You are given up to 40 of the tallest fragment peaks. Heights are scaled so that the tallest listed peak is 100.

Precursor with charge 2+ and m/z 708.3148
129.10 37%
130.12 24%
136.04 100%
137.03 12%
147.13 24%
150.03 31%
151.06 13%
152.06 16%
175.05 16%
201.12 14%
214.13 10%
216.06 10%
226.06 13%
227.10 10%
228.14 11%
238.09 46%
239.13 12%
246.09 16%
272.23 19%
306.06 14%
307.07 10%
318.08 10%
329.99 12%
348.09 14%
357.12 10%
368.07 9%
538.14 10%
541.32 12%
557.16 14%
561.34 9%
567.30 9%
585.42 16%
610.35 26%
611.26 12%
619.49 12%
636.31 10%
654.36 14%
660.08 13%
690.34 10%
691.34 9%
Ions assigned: -
Assignment: no peptide assigned

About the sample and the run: Derived from Mus musculus. The mass spectrometer was Orbitrap Fusion Lumos. Expect fragment mass errors of up to 0.5 m/z.